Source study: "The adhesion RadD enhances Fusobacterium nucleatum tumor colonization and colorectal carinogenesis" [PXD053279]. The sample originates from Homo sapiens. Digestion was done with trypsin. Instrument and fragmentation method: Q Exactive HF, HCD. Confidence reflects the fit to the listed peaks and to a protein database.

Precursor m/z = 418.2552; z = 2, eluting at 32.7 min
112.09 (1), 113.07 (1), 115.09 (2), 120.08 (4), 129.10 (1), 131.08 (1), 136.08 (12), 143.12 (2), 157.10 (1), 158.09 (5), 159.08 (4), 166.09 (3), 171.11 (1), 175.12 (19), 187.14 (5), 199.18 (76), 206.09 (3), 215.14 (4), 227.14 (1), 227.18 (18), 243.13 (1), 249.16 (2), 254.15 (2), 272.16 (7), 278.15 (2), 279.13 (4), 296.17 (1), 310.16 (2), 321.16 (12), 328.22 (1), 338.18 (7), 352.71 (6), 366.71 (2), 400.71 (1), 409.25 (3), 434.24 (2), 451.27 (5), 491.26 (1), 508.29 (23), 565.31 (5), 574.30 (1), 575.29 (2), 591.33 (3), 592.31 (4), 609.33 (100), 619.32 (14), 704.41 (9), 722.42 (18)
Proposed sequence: LLTGLYR
How sure: 99%
Molecular formula: C39H66N10O10
Calculated monoisotopic mass: 834.4963 Da
Mass error: -0.6 ppm
Explained intensity: 87%
Backbone bonds with an ion: 6 of 6
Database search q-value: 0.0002
Measured neutral mass: 834.496 Da
Stretches of unproven order: none
Peak annotations:
  112.09 immonium R-NH3
  131.08 internal-TG-CO
  136.08 immonium Y
  143.12 internal-GL-CO
  158.09 y1-NH3
  159.08 internal-TG
  171.11 internal-GL
  175.12 y1
  187.14 internal-LT-CO
  199.18 a2
  215.14 internal-LT
  227.18 b2
  254.15 internal-LTG-H2O
  272.16 internal-LTG
  296.17 y5-H2O++
  321.16 y2-NH3
  328.22 b3
  338.18 y2
  352.71 y6-H2O++
  409.25 p-H2O++
  434.24 y3-NH3
  451.27 y3
  491.26 y4-NH3
  508.29 y4
  591.33 y5-H2O
  592.31 y5-NH3
  609.33 y5
  704.41 y6-H2O
  722.42 y6